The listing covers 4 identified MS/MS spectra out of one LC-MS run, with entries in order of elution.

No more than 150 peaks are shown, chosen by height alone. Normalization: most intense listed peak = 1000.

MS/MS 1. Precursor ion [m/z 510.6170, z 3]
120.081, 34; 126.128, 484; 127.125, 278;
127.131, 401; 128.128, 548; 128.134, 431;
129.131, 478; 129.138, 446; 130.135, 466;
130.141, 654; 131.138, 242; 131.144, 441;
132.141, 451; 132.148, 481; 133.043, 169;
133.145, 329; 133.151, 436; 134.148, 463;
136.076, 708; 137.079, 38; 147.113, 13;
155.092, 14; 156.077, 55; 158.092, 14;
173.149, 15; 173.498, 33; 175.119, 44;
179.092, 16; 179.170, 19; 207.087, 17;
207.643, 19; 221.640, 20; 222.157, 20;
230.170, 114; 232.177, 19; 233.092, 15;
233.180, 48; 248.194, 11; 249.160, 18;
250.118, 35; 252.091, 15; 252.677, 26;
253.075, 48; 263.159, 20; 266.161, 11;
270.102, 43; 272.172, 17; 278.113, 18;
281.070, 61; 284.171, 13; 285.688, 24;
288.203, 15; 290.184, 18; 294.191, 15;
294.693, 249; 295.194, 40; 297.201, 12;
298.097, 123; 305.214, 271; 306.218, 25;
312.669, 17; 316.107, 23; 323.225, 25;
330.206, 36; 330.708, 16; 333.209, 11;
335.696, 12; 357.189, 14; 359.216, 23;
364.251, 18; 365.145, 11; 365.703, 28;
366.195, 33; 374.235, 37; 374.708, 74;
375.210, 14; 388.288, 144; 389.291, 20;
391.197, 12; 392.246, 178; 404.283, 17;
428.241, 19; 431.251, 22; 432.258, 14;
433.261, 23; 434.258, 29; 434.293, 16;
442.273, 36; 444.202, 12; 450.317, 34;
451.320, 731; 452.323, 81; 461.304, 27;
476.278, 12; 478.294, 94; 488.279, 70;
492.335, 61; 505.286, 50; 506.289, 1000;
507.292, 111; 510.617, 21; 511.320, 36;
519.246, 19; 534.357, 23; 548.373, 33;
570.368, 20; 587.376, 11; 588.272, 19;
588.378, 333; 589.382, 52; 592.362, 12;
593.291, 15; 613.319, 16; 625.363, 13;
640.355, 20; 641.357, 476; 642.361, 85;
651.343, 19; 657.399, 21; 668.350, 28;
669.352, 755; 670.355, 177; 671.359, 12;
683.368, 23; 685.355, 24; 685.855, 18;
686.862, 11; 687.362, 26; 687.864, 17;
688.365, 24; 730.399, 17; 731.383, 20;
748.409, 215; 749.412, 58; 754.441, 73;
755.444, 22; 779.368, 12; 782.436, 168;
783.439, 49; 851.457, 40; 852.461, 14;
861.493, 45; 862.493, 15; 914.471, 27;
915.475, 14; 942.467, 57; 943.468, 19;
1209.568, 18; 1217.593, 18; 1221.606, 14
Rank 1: [TMTpro]-SNYIC[Carbamidomethyl]HK[TMTpro] (secure)
Modified residues: a TMTpro tag on the N-terminus, carbamidomethylation on C5 and a TMTpro tag on K7; Chemical formula: C55[13C]14H110N14[15N]4O18S; Monoisotopic mass: 1528.8317 Da; Share of listed intensity explained: 87%
Labelled peaks: 126.13 (tag reporter), 127.13 (tag reporter), 127.13 (tag reporter), 128.13 (tag reporter), 128.13 (tag reporter), 129.13 (tag reporter), 129.14 (tag reporter), 130.14 (tag reporter), 130.14 (tag reporter), 131.14 (tag reporter), 131.14 (tag reporter), 132.14 (tag reporter), 132.15 (tag reporter), 133.04 (immonium C(cam)), 133.15 (tag reporter), 133.15 (tag reporter), 134.15 (tag reporter), 136.08 (immonium Y), 137.08 (immonium Y 13C), 250.12 (int(NY-CO)), 270.10 (int(C[Carbamidomethyl]H-CO)), 278.11 (int(NY)), 294.69 (y2++), 295.19 (y2++ 13C), 298.10 (int(C[Carbamidomethyl]H)), 305.21 (intact tag), 306.22 (intact tag 13C), 364.25 (a1), 366.20 (y3-NH3++), 374.71 (y3++), 375.21 (y3++ 13C), 391.20 (int(NYI)), 392.25 (b1), 431.25 (y4++), 434.29 (y1-NH3), 451.32 (y1), 452.32 (y1 13C), 478.29 (a2), 488.28 (b2-H2O), 506.29 (b2), 507.29 (b2 13C), 510.62 (precursor+++), 570.37 (y2-H2O), 588.38 (y2), 589.38 (y2 13C), 641.36 (a3), 642.36 (a3 13C), 651.34 (b3-H2O), 669.35 (b3), 670.36 (b3 13C), 671.36 (b3 13C2), 730.40 (y3-H2O), 731.38 (y3-NH3), 748.41 (y3), 749.41 (y3 13C), 754.44 (a4), 755.44 (a4 13C), 782.44 (b4), 783.44 (b4 13C), 861.49 (y4), 862.49 (y4 13C), 914.47 (a5), 915.48 (a5 13C), 942.47 (b5), 943.47 (b5 13C)

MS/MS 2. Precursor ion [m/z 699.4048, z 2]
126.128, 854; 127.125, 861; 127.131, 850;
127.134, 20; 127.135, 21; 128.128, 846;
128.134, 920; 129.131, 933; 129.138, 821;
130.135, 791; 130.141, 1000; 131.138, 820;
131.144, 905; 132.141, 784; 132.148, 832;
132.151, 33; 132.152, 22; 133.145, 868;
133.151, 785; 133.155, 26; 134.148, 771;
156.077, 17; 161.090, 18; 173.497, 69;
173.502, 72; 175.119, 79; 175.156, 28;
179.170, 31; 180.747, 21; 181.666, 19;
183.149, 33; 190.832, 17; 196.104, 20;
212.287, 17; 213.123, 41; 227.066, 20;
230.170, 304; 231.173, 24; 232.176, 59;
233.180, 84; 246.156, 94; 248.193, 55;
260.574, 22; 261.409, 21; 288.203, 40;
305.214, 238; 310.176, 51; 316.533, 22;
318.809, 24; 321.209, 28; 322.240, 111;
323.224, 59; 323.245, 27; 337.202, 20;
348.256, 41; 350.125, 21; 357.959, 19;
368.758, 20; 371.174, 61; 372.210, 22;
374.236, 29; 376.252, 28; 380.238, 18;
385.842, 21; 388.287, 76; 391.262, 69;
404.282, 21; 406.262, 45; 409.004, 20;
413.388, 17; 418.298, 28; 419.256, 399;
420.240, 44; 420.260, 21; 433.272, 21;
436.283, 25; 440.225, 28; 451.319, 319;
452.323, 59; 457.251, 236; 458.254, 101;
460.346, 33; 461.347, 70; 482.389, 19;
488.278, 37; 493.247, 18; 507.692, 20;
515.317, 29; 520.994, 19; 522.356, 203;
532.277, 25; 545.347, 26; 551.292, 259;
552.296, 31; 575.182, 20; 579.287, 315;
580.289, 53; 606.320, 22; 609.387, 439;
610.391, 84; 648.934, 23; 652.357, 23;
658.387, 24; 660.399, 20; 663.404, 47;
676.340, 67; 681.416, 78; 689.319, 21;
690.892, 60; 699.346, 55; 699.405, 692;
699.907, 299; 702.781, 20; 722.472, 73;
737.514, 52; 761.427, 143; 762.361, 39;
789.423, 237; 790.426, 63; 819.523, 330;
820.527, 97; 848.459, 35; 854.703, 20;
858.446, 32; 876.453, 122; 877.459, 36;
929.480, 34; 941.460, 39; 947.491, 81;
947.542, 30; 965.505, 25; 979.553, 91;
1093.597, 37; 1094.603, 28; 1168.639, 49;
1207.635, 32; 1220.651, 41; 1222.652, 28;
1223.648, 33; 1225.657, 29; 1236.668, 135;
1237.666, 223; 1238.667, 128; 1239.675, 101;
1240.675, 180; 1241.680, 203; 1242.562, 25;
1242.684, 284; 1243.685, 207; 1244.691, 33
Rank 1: [TMTpro]-NC[Carbamidomethyl]PISAK[TMTpro] (secure)
Modified residues: a TMTpro tag on the N-terminus, carbamidomethylation on C2 and a TMTpro tag on K7; Chemical formula: C48[13C]14H106N12[15N]4O17S; Monoisotopic mass: 1396.7994 Da; Share of listed intensity explained: 79%
Labelled peaks: 126.13 (tag reporter), 127.13 (tag reporter), 127.13 (tag reporter), 127.13 (tag reporter), 127.14 (tag reporter), 128.13 (tag reporter), 128.13 (tag reporter), 129.13 (tag reporter), 129.14 (tag reporter), 130.14 (tag reporter), 130.14 (tag reporter), 131.14 (tag reporter), 131.14 (tag reporter), 132.14 (tag reporter), 132.15 (tag reporter), 132.15 (tag reporter), 132.15 (tag reporter), 133.15 (tag reporter), 133.15 (tag reporter), 133.16 (tag reporter), 134.15 (tag reporter), 305.21 (intact tag), 371.17 (int(C[Carbamidomethyl]PI)), 391.26 (a1), 419.26 (b1), 420.26 (b1 13C), 451.32 (y1), 452.32 (y1 13C), 522.36 (y2), 551.29 (a2), 552.30 (a2 13C), 579.29 (b2), 580.29 (b2 13C), 609.39 (y3), 610.39 (y3 13C), 676.34 (b3), 690.89 (precursor-NH3++), 699.41 (precursor++), 699.91 (precursor++ 13C), 722.47 (y4), 761.43 (a4), 789.42 (b4), 790.43 (b4 13C), 819.52 (y5), 820.53 (y5 13C), 848.46 (a5), 858.45 (b5-H2O), 876.45 (b5), 877.46 (b5 13C), 929.48 (b6-H2O), 947.49 (b6), 979.55 (y6)

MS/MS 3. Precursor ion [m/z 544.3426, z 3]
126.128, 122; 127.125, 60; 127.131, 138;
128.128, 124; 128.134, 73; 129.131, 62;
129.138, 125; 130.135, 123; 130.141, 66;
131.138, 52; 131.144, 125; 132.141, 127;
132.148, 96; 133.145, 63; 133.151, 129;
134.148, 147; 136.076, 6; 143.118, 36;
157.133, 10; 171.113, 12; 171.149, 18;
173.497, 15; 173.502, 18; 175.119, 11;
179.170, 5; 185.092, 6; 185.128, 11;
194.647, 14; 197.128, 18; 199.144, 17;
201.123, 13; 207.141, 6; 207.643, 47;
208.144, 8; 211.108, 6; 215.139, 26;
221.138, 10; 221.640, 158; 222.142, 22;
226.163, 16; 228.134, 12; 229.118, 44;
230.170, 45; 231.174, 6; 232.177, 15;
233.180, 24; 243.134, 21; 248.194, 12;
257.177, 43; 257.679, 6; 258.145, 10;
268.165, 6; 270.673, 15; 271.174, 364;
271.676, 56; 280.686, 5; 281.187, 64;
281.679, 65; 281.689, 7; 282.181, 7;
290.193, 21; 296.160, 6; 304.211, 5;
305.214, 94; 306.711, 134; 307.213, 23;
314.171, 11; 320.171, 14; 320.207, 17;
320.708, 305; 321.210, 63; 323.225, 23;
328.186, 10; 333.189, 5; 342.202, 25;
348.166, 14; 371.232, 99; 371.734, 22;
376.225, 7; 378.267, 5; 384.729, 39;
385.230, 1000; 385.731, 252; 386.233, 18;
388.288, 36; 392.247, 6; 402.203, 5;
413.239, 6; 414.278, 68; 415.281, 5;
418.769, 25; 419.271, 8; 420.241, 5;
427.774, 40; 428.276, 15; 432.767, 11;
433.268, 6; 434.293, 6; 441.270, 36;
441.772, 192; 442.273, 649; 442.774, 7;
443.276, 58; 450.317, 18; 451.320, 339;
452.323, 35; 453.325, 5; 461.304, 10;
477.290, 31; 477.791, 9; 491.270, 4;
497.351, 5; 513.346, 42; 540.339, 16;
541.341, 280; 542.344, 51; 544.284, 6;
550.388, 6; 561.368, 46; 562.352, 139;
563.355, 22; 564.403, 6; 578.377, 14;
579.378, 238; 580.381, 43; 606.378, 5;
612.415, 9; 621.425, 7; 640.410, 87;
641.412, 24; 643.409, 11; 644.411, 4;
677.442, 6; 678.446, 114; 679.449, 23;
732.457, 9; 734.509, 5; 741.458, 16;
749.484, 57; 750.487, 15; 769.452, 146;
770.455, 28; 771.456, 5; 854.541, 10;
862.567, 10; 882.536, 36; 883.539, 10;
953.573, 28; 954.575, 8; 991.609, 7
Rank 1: [TMTpro]-HVVELAVQK[TMTpro] (secure)
Modified residues: a TMTpro tag on the N-terminus and a TMTpro tag on K9; Chemical formula: C62[13C]14H129N15[15N]4O19; Monoisotopic mass: 1630.0063 Da; Share of listed intensity explained: 87%
Labelled peaks: 126.13 (tag reporter), 127.13 (tag reporter), 127.13 (tag reporter), 128.13 (tag reporter), 128.13 (tag reporter), 129.13 (tag reporter), 129.14 (tag reporter), 130.14 (tag reporter), 130.14 (tag reporter), 131.14 (tag reporter), 131.14 (tag reporter), 132.14 (tag reporter), 132.15 (tag reporter), 133.15 (tag reporter), 133.15 (tag reporter), 134.15 (tag reporter), 143.12 (int(AV-CO)), 157.13 (int(LA-CO)), 171.11 (int(AV)), 171.15 (int(VV-CO)), 185.13 (int(LA)), 199.14 (int(VV)), 201.12 (int(VE-CO)), 211.11 (int(VE-H2O)), 215.14 (int(EL-CO)), 221.64 (b1++), 222.14 (b1++ 13C), 226.16 (y1++), 228.13 (int(VQ)), 229.12 (int(VE)), 243.13 (int(EL)), 271.17 (b2++), 271.68 (b2++ 13C), 281.68 (y2-NH3++), 282.18 (y2-NH3++ 13C), 290.19 (y2++), 296.16 (int(ELA-H2O)), 305.21 (intact tag), 314.17 (int(ELA)), 320.71 (b3++), 321.21 (b3++ 13C), 328.19 (int(VVE)), 342.20 (int(VEL)), 376.23 (b4-H2O++), 385.23 (b4++), 385.73 (b4++ 13C), 386.23 (b4++ 13C2), 413.24 (int(VELA)), 414.28 (a1), 415.28 (a1 13C), 432.77 (b5-H2O++), 433.27 (b5-H2O++ 13C), 434.29 (y1-NH3), 441.27 (int(VVEL)), 441.77 (b5++), 442.27 (b1), 443.28 (b1 13C), 451.32 (y1), 452.32 (y1 13C), 453.33 (y1 13C2), 477.29 (b6++), 477.79 (b6++ 13C), 513.35 (a2), 541.34 (b2), 542.34 (b2 13C), 561.37 (y2-H2O), 562.35 (y2-NH3), 563.36 (y2-NH3 13C), 579.38 (y2), 580.38 (y2 13C), 612.42 (a3), 640.41 (b3), 641.41 (b3 13C), 678.45 (y3), 679.45 (y3 13C), 732.46 (y4-NH3), 741.46 (a4), 749.48 (y4), 750.49 (y4 13C), 769.45 (b4), 770.46 (b4 13C), 771.46 (b4 13C2), 854.54 (a5), 862.57 (y5), 882.54 (b5), 883.54 (b5 13C), 953.57 (b6), 954.58 (b6 13C), 991.61 (y6)

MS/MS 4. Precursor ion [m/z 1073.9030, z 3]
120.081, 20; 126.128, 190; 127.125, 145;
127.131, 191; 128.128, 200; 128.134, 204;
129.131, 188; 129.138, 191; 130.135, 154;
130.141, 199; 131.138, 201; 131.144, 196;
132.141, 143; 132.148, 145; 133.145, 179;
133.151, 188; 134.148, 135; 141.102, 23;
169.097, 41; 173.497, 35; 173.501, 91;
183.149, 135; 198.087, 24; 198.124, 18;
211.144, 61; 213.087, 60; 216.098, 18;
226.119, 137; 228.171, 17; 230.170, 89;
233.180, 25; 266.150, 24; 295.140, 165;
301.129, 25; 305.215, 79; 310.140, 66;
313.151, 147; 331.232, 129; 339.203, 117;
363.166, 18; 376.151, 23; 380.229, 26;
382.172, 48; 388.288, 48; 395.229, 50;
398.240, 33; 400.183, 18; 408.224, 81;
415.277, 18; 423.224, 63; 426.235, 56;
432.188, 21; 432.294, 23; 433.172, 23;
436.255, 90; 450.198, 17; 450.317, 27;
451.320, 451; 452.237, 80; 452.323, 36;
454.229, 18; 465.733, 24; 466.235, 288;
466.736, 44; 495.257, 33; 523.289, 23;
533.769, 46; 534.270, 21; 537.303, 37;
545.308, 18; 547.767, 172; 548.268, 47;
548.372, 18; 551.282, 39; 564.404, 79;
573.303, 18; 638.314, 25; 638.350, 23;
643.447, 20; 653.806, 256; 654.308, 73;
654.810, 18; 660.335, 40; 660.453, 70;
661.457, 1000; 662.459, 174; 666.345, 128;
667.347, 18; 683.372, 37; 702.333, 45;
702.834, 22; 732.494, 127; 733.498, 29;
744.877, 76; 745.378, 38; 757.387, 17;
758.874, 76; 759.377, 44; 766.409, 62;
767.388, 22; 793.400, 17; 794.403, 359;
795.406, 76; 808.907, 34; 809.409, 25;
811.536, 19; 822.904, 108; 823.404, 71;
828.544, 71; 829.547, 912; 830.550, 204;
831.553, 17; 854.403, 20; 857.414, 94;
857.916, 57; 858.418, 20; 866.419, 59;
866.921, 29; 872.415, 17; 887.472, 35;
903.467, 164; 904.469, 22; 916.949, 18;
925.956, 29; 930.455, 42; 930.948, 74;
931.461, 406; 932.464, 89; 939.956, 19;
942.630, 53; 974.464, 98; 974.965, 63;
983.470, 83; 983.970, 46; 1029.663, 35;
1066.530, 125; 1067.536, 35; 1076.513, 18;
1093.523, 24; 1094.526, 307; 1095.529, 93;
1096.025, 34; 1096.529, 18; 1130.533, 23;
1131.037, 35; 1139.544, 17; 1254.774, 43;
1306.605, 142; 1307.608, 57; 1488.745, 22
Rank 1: [TMTpro]-MTEQHYPDPIQSFSPQSIPAPLK[TMTpro] (secure)
Modified residues: a TMTpro tag on the N-terminus and a TMTpro tag on K23; Chemical formula: C134[13C]14H229N31[15N]4O42S; Monoisotopic mass: 3218.6931 Da; Share of listed intensity explained: 89%
Labelled peaks: 120.08 (immonium F), 126.13 (tag reporter), 127.13 (tag reporter), 127.13 (tag reporter), 128.13 (tag reporter), 128.13 (tag reporter), 129.13 (tag reporter), 129.14 (tag reporter), 130.14 (tag reporter), 130.14 (tag reporter), 131.14 (tag reporter), 131.14 (tag reporter), 132.14 (tag reporter), 132.15 (tag reporter), 133.15 (tag reporter), 133.15 (tag reporter), 134.15 (tag reporter), 141.10 (int(PA-CO)), 169.10 (int(PA)), 183.15 (int(PI-CO)), 198.09 (int(QS-H2O)), 198.12 (int(PQ-CO)), 211.14 (int(PI)), 213.09 (int(PD)), 216.10 (int(QS)), 226.12 (int(PQ)), 266.15 (int(PAP)), 295.14 (int(SPQ-H2O)), 301.13 (int(HY)), 305.22 (intact tag), 310.14 (int(PDP)), 313.15 (int(SPQ)), 331.23 (y3++), 339.20 (int(PIQ)), 363.17 (int(QSF)), 376.15 (int(YPD)), 400.18 (int(SPQS)), 415.28 (y5++), 423.22 (int(PDPI)), 426.24 (int(PIQS)), 436.26 (b1), 450.20 (int(QSFS)), 451.32 (y1), 452.32 (y1 13C), 454.23 (int(DPIQ)), 466.24 (b5++), 466.74 (b5++ 13C), 523.29 (int(PQSIP)), 537.30 (b2), 547.77 (b6++), 548.27 (b6++ 13C), 551.28 (int(PDPIQ)), 564.40 (y2), 573.30 (int(PIQSF)), 638.31 (int(PDPIQS)), 638.35 (a3), 643.45 (y3-H2O), 653.81 (b8++), 654.31 (b8++ 13C), 654.81 (b8++ 13C2), 660.34 (int(PIQSFS)), 661.46 (y3), 662.46 (y3 13C), 666.35 (b3), 667.35 (b3 13C), 702.33 (b9++), 702.83 (b9++ 13C), 732.49 (y4), 733.50 (y4 13C), 758.87 (b10++), 759.38 (b10++ 13C), 766.41 (a4), 794.40 (b4), 795.41 (b4 13C), 822.90 (b11++), 823.40 (b11++ 13C), 829.55 (y5), 830.55 (y5 13C), 831.55 (y5 13C2), 857.41 (b12-H2O++), 857.92 (b12-H2O++ 13C), 858.42 (b12-H2O++ 13C2), 866.42 (b12++), 866.92 (b12++ 13C), 903.47 (a5), 904.47 (a5 13C), 930.95 (b13-H2O++), 931.46 (b5), 932.46 (b5 13C), 939.96 (b13++), 942.63 (y6), 974.46 (b14-H2O++), 974.97 (b14-H2O++ 13C), 983.47 (b14++), 983.97 (b14++ 13C), 1029.66 (y7), 1066.53 (a6), 1067.54 (a6 13C), 1076.51 (b6-H2O), 1094.53 (b6), 1095.53 (b6 13C), 1096.53 (b6 13C2), 1130.53 (b17-H2O++), 1131.04 (b17-NH3++), 1139.54 (b17++), 1254.77 (y9), 1306.61 (b8), 1307.61 (b8 13C)

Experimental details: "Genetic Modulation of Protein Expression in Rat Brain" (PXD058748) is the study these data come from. Sample origin: Rattus norvegicus. Sample conditions: material: whole brain. Proteolysis was carried out with trypsin. The mass spectrometer used was Orbitrap Fusion, with HCD as the fragmentation method.